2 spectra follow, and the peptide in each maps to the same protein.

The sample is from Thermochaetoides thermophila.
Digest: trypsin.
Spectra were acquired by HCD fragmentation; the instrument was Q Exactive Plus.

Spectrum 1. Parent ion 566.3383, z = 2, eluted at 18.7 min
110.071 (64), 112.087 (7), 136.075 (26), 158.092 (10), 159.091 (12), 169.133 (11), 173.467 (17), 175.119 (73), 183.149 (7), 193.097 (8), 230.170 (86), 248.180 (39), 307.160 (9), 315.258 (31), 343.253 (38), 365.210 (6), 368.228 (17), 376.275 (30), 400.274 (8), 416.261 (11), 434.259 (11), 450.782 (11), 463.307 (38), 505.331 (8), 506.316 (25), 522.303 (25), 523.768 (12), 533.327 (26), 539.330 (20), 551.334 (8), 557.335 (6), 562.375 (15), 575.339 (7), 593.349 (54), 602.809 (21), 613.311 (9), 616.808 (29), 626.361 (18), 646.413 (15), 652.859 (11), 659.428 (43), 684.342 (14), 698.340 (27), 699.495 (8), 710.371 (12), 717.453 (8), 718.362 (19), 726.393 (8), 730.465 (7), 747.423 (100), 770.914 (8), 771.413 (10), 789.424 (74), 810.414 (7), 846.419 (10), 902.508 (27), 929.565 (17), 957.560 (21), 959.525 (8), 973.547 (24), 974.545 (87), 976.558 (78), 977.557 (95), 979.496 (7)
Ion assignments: 175.119 y1 +R, 539.330 y5, 626.361 y6 +S, 789.424 y7 +Y, 343.253 b1 +(+229.16)-I, 506.316 b2 +Y, 593.349 b3 +S, 747.423 b5 +PG, 957.560 b7 +PL, 158.092 y1-NH3, 368.228 y3-NH3, 522.303 y5-NH3, 771.413 y7-H2O, 575.339 b3-H2O, 315.258 a1, 929.565 a7, 557.335 precursor-H2O++, 112.087 R-NH3 immonium, 136.075 Y immonium, 230.170 whole tag
Call: (+229.16)-IYSPGPLR - very strong, 99%

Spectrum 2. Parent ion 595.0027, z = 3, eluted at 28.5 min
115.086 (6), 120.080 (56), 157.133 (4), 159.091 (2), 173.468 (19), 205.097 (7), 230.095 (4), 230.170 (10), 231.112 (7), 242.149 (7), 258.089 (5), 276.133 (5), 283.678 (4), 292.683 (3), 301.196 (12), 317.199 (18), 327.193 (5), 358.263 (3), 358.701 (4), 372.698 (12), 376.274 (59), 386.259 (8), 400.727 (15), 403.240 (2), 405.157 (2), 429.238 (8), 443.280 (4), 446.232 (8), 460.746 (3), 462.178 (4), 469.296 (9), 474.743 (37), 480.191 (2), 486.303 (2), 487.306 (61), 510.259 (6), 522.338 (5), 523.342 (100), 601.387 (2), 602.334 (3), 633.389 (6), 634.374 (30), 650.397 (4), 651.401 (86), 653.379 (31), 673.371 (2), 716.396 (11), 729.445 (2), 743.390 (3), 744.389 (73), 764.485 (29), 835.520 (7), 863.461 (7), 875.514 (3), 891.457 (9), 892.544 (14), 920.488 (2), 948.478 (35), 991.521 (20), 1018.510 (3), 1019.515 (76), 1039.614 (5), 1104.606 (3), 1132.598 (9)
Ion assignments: 376.274 y1 +K(+229.16), 523.342 y2 +F, 651.401 y3 +Q, 764.485 y4 +I, 835.520 y5 +A, 892.544 y6 +G, 1039.614 y7 +F, 386.259 b2 +(+229.16)-GV, 487.306 b3 +T, 744.389 b5 +PC(+57.02), 891.457 b6 +F, 948.478 b7 +G, 1019.515 b8 +A, 1132.598 b9 +I, 633.389 y3-H2O, 634.374 y3-NH3, 875.514 y6-NH3, 469.296 b3-H2O, 358.263 a2, 716.396 a5, 863.461 a6, 920.488 a7, 991.521 a8, 1104.606 a9, 205.097 int FG, 230.095 int PC(+57.02)-CO, 242.149 int IQ, 258.089 int PC(+57.02), 276.133 int QF, 405.157 int PC(+57.02)F, 462.178 int PC(+57.02)FG, 120.080 F immonium, 230.170 whole tag
Call: (+229.16)-GVTPC(+57.02)FGAIQFK(+229.16) - very strong, 99%

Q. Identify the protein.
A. ABC transporter domain-containing protein (CTHT_0043490, G0S8U8, Chaetomium thermophilum).